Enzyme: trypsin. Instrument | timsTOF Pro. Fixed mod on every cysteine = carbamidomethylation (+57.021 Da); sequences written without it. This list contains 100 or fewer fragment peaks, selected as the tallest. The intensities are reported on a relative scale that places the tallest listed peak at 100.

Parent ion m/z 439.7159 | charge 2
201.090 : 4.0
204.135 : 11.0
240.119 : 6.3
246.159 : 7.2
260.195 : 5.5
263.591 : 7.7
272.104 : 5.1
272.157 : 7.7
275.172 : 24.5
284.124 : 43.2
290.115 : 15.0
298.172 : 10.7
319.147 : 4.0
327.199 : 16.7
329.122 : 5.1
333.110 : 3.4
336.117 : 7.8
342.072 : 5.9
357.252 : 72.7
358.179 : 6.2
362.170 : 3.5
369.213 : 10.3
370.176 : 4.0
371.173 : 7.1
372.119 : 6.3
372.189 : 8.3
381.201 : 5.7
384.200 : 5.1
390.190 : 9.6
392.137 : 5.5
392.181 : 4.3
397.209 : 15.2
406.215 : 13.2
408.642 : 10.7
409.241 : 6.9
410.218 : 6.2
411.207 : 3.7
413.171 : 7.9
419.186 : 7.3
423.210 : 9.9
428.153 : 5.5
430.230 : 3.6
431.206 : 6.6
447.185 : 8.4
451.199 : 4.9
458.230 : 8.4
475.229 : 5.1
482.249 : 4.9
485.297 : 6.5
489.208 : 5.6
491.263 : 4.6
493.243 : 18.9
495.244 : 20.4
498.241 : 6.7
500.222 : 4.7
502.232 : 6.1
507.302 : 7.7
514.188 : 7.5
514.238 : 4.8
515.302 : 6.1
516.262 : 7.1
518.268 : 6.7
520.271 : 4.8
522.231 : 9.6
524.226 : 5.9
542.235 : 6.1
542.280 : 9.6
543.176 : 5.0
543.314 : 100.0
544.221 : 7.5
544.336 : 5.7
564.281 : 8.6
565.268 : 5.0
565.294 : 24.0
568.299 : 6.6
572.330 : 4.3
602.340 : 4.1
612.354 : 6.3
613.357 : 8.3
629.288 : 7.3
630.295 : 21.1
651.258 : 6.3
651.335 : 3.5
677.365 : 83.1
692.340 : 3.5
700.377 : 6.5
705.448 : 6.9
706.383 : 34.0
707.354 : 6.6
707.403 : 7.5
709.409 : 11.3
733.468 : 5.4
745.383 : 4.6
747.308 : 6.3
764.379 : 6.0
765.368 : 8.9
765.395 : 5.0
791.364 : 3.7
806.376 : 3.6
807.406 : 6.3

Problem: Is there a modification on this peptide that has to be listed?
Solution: Negative.

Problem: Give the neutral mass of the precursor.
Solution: 877.417 Da, which is the difference m/z − 1.00728 multiplied by 2.

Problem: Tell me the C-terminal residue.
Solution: Residue: lysine (K).

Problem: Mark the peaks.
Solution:
- y2, 260.195
- y3, 357.252
- y5, 543.314
- y5++, 272.157
- y6, 706.383
- b3, 336.117
- y7-H2O, 745.383
- p-NH3++, 431.206
- int(GEP), 284.124
- int(GEPI), 397.209
- int(YGEP), 447.185

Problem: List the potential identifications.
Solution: DGYGEPIK [good, 85%]